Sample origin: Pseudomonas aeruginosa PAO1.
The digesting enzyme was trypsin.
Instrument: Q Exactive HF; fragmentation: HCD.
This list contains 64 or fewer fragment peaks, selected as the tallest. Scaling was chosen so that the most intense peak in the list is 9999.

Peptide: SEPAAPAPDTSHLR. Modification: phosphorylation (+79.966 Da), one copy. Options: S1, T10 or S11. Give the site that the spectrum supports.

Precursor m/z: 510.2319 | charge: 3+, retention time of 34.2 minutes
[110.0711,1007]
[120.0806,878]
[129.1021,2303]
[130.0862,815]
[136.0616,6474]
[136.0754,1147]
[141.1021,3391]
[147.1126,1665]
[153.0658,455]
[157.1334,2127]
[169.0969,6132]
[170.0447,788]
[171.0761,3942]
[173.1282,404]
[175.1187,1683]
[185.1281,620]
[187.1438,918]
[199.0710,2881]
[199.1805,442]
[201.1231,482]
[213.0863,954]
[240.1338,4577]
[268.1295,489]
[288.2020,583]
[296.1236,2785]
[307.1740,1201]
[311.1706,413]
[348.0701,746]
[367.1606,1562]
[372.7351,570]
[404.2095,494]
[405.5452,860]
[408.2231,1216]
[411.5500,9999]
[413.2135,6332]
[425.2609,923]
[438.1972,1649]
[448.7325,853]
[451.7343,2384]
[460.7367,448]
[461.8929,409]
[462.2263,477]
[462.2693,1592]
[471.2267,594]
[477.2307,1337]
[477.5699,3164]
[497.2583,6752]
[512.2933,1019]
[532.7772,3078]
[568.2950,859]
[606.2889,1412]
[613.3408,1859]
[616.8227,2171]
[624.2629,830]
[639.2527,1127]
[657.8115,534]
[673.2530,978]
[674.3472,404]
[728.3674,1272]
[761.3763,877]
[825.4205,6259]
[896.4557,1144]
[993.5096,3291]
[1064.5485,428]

Modification site S1, peptide S(ph)EPAAPAPDTSHLR. Fits S1, not T10: y7²⁺ at 413.2135, y9²⁺ at 497.2583 and y7 at 825.4205. Placement on S1 fits y7²⁺ at 413.2135, y9²⁺ at 497.2583 and y7 at 825.4205; placement on S11 does not.

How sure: 0.99
Peak identities: 411.55 y12³⁺; 497.26 y9²⁺; 413.21 y7²⁺; 825.42 y7; 169.10 internal PA; 240.13 internal PAA; 141.10 internal PA-CO; 993.51 y9; 477.57 p-H3PO4³⁺; 532.78 y10²⁺; 199.07 b2-H3PO4; 296.12 b3-H3PO4; 616.82 y12²⁺; 613.34 y5; 175.12 y1; 438.20 b5-H3PO4; 367.16 b4-H3PO4; 606.29 b7-H3PO4; 728.37 y6; 408.22 internal PAAPA; 307.17 y5²⁺; 896.46 y8; 512.29 y4; 110.07 imm. H; 213.09 internal PD; 425.26 y3; 568.30 y11²⁺; 448.73 y8²⁺; 288.20 y2; 404.21 y7-H2O²⁺; 1064.55 y10; 311.17 internal AAPA